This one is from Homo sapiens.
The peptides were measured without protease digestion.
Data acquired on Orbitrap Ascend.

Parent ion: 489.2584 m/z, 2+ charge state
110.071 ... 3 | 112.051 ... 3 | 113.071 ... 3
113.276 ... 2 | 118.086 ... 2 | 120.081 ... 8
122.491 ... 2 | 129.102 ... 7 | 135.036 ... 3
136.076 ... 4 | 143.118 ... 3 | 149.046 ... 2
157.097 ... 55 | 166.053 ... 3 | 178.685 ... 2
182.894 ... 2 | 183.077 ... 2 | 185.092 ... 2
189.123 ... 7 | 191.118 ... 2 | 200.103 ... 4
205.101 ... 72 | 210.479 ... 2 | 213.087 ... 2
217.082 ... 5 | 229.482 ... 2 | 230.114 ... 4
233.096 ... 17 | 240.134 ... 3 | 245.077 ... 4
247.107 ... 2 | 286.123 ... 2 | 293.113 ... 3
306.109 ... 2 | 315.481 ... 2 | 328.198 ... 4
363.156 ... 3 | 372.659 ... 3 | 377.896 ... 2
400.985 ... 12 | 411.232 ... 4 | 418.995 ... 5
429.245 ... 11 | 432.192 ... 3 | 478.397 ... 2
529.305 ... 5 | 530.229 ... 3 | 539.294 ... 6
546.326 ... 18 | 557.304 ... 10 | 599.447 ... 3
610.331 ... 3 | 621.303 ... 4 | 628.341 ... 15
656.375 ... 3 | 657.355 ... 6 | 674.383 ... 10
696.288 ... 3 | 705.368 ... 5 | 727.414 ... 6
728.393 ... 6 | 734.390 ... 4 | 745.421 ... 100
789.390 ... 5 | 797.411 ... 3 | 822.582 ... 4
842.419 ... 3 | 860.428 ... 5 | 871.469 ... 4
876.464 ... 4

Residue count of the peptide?
The peptide is 9 residues long.

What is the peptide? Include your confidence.
  TMAQKTQAV (secure)

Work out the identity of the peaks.
745.421 y(7)
205.101 a(2)
546.326 y(5)
233.096 b(2)
429.245 internal-AQKT
674.383 y(6)
189.123 y(2)
657.355 y(6)-NH3
728.393 y(7)-NH3
727.414 y(7)-H2O
529.305 y(5)-NH3
789.390 b(7)
860.428 b(8)
328.198 internal-AQK
876.464 y(8)
230.114 internal-TQ
200.103 internal-AQ
842.419 b(8)-H2O
656.375 y(6)-H2O
432.192 b(4)
118.086 y(1)
286.123 b(3)-H2O

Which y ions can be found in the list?
y1, y2, y5, y6, y7 and y8.